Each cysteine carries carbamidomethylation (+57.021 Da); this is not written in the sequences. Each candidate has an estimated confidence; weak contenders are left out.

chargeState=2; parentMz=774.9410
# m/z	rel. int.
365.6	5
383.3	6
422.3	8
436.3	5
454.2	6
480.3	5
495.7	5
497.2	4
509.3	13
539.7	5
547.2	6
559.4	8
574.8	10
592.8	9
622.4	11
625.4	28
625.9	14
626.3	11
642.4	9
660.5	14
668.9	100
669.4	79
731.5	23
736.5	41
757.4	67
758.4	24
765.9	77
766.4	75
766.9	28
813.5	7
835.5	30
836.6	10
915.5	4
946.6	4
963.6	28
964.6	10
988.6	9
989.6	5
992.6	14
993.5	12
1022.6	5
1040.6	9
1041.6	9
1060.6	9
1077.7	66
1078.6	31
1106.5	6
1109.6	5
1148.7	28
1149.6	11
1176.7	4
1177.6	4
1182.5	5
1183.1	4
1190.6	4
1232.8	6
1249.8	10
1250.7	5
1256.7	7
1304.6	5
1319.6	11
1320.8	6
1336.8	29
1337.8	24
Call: IVSTANQVNLSFKK (prob. 0.99)
Elemental formula: C69H117N19O21
Calculated mass: 1547.8671 Da
Precursor mass error: +0.2 ppm
Bond coverage: 10 of 13
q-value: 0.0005
Protein match: Conjugal transfer protein TraT (BAE27_11860, A0A1E7YWM8)
Location: 218-231
Species: Acidithiobacillus caldus
Annotation: 383.3 is b4-H2O; 422.3 is y3; 454.2 is b5-H2O; 509.3 is y4; 574.8 is y10 2+; 622.4 is y5; 625.4 is y11 2+; 668.9 is y12 2+; 736.5 is y6; 765.9 is precursor-H2O 2+; 813.5 is b8; 835.5 is y7; 836.6 is y7 M+1; 946.6 is y8-NH3; 963.6 is y8; 964.6 is y8 M+1; 1022.6 is b10-H2O; 1040.6 is b10; 1060.6 is y9-NH3; 1077.7 is y9; 1078.6 is y9 M+1; 1109.6 is b11-H2O; 1148.7 is y10; 1149.6 is y10 M+1; 1232.8 is y11-NH3; 1249.8 is y11; 1250.7 is y11 M+1; 1256.7 is b12-H2O; 1336.8 is y12; 1337.8 is y12 M+1

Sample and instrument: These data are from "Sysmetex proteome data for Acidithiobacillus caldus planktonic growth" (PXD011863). This one is from Acidithiobacillus caldus. Sample conditions: material: planktonic cells. Peptides were generated by digestion with trypsin. Acquisition instrument: LTQ Orbitrap Elite. Fragment masses are of low resolution, good to about 0.5 m/z.